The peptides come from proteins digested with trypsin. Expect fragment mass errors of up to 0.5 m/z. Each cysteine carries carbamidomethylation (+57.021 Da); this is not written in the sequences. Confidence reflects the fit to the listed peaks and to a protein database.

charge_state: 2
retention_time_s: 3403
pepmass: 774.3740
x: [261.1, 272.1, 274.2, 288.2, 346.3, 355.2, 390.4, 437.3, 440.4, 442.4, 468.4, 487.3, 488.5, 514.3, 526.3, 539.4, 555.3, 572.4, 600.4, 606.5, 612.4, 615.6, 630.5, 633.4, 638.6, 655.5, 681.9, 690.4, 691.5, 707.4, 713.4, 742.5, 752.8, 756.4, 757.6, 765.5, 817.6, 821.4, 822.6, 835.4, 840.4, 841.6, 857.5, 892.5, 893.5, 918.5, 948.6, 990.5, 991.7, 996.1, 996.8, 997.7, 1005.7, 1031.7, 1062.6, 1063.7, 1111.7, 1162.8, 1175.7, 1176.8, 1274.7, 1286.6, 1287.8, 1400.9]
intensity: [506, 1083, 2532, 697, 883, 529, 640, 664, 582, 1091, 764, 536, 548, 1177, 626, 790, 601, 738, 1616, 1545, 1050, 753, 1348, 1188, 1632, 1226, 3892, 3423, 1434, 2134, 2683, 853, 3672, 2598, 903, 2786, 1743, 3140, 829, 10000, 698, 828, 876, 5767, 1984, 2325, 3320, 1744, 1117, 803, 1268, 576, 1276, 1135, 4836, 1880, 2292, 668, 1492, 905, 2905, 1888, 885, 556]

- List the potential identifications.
  LCYYLGATTDAATK
Match probability: 99%

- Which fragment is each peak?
  835.4: y9; 690.4: y7-NH3; 948.6: y10; 1274.7: y12; 765.5: p-H2O++; 713.4: b5; 274.2: b2; 1111.7: y11; 707.4: y7; 600.4: b4; 606.5: y6; 691.5: y7-NH3 isotope; 572.4: a4; 437.3: b3; 390.4: y4; 487.3: y5-H2O

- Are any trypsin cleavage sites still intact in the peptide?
  None.

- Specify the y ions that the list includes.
  y4, y6, y7, y9, y10, y11 and y12.

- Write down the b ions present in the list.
  b2, b3, b4 and b5.